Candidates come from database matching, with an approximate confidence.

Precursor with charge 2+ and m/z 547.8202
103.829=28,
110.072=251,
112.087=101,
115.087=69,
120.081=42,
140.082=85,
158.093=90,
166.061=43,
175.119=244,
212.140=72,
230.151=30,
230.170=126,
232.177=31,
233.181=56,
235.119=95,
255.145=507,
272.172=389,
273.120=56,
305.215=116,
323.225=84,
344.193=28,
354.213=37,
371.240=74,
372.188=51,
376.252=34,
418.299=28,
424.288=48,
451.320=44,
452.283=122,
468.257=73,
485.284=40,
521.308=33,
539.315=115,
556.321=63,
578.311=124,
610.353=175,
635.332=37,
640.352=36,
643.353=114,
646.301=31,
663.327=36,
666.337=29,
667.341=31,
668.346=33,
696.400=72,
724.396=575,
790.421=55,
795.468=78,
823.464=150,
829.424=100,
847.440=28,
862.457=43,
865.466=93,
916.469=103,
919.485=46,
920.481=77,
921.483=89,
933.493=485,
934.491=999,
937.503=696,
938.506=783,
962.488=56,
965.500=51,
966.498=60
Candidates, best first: {"[TMTpro]-FSANVPR": "99%"}
Modified residues: a TMTpro tag on the N-terminus; Chemical formula: C43[13C]7H80N12[15N]2O13; Monoisotopic mass: 1093.6205 Da; Mass error: +4.9 ppm; Explained intensity: 39%; Bonds covered: 6 of 6; Protein match: Endoribonuclease Dicer (DICER1, Q9UPY3); Order taken from the database: none
What each peak is: y1+ (175.119), y2+ (272.172), y3+ (371.240), y4+ (485.284), y5+ (556.321), y6+ (643.353), b1+ (452.283), b2+ (539.315), b3+ (610.353), b4+ (724.396), b5+ (823.464), y1-NH3+ (158.093), y2-NH3+ (255.145), y3-NH3+ (354.213), y4-NH3+ (468.257), b2-H2O+ (521.308), a1+ (424.288), a4+ (696.400), a5+ (795.468), SAN internal (273.120), SANV internal (372.188), Imm-R-NH3 (112.087), Imm-F (120.081), whole tag (305.215)

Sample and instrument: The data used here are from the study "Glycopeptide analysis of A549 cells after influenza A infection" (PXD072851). Recorded for this sample: organism: Homo sapiens; influenza A virus; strain: A549; material: cells; fraction: F13. Proteolysis: trypsin. Fragmentation was carried out by HCD.